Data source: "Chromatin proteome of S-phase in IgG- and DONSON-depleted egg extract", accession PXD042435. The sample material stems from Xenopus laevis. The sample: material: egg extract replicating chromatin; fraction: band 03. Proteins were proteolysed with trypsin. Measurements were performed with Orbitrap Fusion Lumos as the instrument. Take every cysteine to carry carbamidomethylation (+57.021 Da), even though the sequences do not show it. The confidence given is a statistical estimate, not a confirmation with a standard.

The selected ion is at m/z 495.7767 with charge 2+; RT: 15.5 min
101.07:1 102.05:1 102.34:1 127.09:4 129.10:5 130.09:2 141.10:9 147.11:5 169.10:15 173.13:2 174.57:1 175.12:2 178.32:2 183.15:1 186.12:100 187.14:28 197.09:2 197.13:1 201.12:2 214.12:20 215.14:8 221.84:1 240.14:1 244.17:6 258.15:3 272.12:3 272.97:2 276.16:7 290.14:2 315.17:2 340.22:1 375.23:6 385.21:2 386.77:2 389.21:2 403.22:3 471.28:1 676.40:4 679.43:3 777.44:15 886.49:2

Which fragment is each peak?
147.11 y1 +K; 276.16 y2 +E; 375.23 y3 +V; 676.40 y6 +STI; 777.44 y7 +T; 214.12 b2 +NV; 315.17 b3 +T; 129.10 y1-H2O; 130.09 y1-NH3; 258.15 y2-H2O; 471.28 y4-NH3; 197.09 b2-NH3; 186.12 a2; 173.13 int(VT-CO); 187.14 int(TI-CO); 197.13 int(TI-H2O); 201.12 int(VT); 215.14 int(TI); 272.12 int(TST-H2O); 290.14 int(TST); 389.21 int(VTST); 403.22 int(TSTI); 102.05 immonium E

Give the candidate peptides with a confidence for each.
NVTSTIVEK, high, 98%

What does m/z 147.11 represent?
The peak at m/z 147.11 comes from y1, that is, the last residue (K), charge 1+.

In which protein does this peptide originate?
Mediator of DNA damage checkpoint protein 1 (mdc1.L, A0A8J0TJ65), residues 827 to 835; number of other genes with the same peptide: 2.